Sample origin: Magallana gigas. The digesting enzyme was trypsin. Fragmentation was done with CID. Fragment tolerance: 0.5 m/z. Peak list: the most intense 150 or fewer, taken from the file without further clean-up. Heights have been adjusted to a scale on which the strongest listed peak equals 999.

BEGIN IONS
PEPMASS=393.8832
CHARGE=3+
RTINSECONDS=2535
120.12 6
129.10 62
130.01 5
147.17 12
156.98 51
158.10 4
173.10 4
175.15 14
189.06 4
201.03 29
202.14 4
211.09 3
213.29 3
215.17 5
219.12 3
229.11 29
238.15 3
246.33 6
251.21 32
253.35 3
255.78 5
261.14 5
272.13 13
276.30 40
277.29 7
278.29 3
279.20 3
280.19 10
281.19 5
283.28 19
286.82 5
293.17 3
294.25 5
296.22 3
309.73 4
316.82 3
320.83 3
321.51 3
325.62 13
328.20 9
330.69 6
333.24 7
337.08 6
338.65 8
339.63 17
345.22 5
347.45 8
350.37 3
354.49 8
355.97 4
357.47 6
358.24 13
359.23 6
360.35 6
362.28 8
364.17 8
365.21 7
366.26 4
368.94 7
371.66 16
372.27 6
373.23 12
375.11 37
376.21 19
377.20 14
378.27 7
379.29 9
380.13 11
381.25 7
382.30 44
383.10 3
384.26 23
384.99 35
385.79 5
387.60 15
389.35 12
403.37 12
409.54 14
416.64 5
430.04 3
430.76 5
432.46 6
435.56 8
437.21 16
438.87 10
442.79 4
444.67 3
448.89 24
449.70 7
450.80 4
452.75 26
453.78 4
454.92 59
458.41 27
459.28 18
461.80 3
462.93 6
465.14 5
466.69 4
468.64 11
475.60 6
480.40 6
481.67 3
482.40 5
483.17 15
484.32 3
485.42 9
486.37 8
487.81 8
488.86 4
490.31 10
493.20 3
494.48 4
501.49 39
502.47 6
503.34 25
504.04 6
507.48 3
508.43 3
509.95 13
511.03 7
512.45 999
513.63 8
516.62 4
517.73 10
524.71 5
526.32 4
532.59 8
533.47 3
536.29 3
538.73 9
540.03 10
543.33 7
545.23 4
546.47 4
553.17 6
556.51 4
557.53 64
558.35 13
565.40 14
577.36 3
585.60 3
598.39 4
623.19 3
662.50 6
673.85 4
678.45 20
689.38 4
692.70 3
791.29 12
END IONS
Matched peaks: 276.30: y2 +TR | 454.92: y7++ | 512.45: y8++ +D | 375.11: y9+++ +V | 452.75: b8++ | 129.10: a2
Best match: GVDYDKLITR (99%)
Modified residues: none
Molecular formula: C52H86N14O17
Calculated mass: 1178.6295 Da
Explained intensity: 48%
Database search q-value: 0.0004
Precursor neutral mass: 1178.628 Da